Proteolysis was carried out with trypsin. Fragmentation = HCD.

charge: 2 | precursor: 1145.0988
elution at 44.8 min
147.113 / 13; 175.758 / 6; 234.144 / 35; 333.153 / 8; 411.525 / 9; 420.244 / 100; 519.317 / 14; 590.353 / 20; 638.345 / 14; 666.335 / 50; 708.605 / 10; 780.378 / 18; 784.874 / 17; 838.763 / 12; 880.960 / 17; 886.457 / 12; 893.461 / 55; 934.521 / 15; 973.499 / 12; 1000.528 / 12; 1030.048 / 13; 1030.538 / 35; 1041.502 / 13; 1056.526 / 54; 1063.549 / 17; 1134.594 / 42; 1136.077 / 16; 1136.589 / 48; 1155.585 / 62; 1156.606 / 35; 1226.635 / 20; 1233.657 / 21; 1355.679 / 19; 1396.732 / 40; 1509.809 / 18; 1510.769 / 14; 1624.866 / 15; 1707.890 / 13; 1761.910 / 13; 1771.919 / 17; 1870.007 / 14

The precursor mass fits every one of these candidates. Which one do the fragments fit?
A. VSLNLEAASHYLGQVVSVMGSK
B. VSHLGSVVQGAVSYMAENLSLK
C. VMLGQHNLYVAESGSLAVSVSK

Select C (VMLGQHNLYVAESGSLAVSVSK). Matched b and y fragment ions: 4 for A, 3 for B and 21 for C.

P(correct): 0.99
Annotated peaks:
147.113	y1+
234.144	y2+
420.244	y4+
519.317	y5+
590.353	y6+
934.521	y10+
1063.549	y11+
1134.594	y12+
1233.657	y13+
1396.732	y14+
1509.809	y15+
880.960	y17++
973.499	y19++
1030.048	y20++
666.335	b6+
780.378	b7+
893.461	b8+
1056.526	b9+
1155.585	b10+
1226.635	b11+
1355.679	b12+
784.874	b15-H2O++
638.345	a6+
1136.077	precursor-H2O++
1136.589	precursor-NH3++